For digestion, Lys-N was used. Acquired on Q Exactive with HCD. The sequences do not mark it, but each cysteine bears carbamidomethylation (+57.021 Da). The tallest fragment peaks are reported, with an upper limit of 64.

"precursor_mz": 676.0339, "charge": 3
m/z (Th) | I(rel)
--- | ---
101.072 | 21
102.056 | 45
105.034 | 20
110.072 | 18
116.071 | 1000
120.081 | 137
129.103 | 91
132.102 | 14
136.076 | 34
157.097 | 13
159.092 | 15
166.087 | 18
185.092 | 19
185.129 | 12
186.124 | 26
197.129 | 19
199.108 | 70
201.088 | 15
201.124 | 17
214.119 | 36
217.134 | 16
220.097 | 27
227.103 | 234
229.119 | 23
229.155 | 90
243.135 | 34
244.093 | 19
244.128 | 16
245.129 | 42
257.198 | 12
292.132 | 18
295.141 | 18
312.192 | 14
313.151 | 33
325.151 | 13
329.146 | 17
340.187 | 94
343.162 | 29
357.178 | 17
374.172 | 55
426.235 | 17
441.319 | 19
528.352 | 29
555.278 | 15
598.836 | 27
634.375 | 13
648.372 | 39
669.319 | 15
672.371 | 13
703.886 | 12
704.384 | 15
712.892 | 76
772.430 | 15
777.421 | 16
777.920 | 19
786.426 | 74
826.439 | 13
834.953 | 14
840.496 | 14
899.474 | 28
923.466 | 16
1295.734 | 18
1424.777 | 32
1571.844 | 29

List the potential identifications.
KKALSPSQLENVEFPELP
P(correct): 0.99
Next best: none

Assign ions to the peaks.
101.072: imm(Q), 102.056: imm(E), 116.071: y1, 120.081: imm(F), 129.103: b2++, 157.097: int SP-CO, 185.092: int SP, 185.129: int AL, 186.124: int NV-CO, 199.108: int PE-CO, 201.124: int LS, 214.119: int NV, 217.134: int FP-CO, 227.103: int PE, 229.119: int VE, 229.155: y2, 243.135: int LE, 244.093: int EN, 245.129: int FP, 257.198: b2, 295.141: int PSQ-H2O, 313.151: int PSQ, 325.151: int ENV-H2O, 340.187: y3-H2O, 343.162: int ENV, 357.178: int LEN, 374.172: int EFP, 426.235: int PSQL, 441.319: b4, 528.352: b5, 555.278: int PSQLE, 598.836: b11++, 648.372: b12++, 669.319: int PSQLEN, 703.886: b13-H2O++, 704.384: b13-NH3++, 712.892: b13++, 777.421: b14-H2O++, 777.920: b14-NH3++, 786.426: b14++, 826.439: b15-NH3++, 834.953: b15++, 840.496: b8, 899.474: b16++, 1295.734: b12, 1424.777: b13, 1571.844: b14

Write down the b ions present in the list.
b2, b4, b5, b8, b11, b12, b13, b14, b15 and b16.

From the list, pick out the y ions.
y1 and y2.

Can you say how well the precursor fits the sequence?
theoretical_mz=676.0334; error=+0.8 ppm.